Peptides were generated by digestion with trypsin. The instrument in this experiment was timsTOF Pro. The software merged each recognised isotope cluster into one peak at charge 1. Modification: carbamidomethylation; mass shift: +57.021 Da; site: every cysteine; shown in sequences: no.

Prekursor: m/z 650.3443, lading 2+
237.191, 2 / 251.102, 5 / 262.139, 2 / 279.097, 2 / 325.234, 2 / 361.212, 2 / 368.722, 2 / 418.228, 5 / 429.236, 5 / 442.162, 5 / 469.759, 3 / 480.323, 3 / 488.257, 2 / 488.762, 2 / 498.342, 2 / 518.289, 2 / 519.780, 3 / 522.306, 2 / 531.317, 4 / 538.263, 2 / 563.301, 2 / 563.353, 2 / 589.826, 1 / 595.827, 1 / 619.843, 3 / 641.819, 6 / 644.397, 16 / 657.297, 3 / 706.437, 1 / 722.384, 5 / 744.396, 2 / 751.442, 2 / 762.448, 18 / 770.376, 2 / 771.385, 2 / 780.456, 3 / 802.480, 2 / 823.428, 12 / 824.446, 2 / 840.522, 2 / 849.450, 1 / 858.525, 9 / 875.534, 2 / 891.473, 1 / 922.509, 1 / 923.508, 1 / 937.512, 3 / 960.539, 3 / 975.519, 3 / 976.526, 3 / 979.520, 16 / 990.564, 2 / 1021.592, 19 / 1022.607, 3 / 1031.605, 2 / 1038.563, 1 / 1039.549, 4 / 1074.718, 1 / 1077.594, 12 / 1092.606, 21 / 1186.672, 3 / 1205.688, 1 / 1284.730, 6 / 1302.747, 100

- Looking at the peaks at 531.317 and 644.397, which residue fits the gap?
  The gap equals 113.080 and corresponds to leucine or isoleucine (L/I), which has a residue mass of 113.084.

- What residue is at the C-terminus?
  It is lysine (K).

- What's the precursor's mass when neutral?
  1298.674 Da. Working: subtract the proton mass 1.00728 from the m/z, then multiply by 2.

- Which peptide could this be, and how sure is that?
  DYYK[hydroxyisobutyryl]ILGVDK (0.90)

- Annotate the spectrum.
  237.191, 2 unassigned / 251.102, 5 a2 / 262.139, 2 y2 / 279.097, 2 b2 / 325.234, 2 unassigned / 361.212, 2 y3 / 368.722, 2 unassigned / 418.228, 5 y4 / 429.236, 5 unassigned / 442.162, 5 b3 / 469.759, 3 unassigned / 480.323, 3 unassigned / 488.257, 2 unassigned / 488.762, 2 unassigned / 498.342, 2 unassigned / 518.289, 2 unassigned / 519.780, 3 b8^2+ / 522.306, 2 unassigned / 531.317, 4 y5 / 538.263, 2 unassigned / 563.301, 2 unassigned / 563.353, 2 unassigned / 589.826, 1 unassigned / 595.827, 1 unassigned / 619.843, 3 unassigned / 641.819, 6 unassigned / 644.397, 16 y6 / 657.297, 3 unassigned / 706.437, 1 unassigned / 722.384, 5 unassigned / 744.396, 2 unassigned / 751.442, 2 unassigned / 762.448, 18 unassigned / 770.376, 2 unassigned / 771.385, 2 unassigned / 780.456, 3 unassigned / 802.480, 2 unassigned / 823.428, 12 unassigned / 824.446, 2 unassigned / 840.522, 2 y7-18 / 849.450, 1 unassigned / 858.525, 9 y7 / 875.534, 2 unassigned / 891.473, 1 unassigned / 922.509, 1 unassigned / 923.508, 1 unassigned / 937.512, 3 unassigned / 960.539, 3 unassigned / 975.519, 3 unassigned / 976.526, 3 unassigned / 979.520, 16 unassigned / 990.564, 2 unassigned / 1021.592, 19 y8 / 1022.607, 3 unassigned / 1031.605, 2 unassigned / 1038.563, 1 b8 / 1039.549, 4 unassigned / 1074.718, 1 unassigned / 1077.594, 12 unassigned / 1092.606, 21 unassigned / 1186.672, 3 unassigned / 1205.688, 1 unassigned / 1284.730, 6 unassigned / 1302.747, 100 unassigned

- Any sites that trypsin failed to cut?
  No.

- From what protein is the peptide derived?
  DnaJ homolog subfamily C member 7 (Dnajc7, Q9QYI3), residues 381 to 390.

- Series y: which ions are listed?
  y2, y3, y4, y5, y6, y7 and y8.

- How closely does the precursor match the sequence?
  Calc. m/z 650.3452, error -1.4 ppm.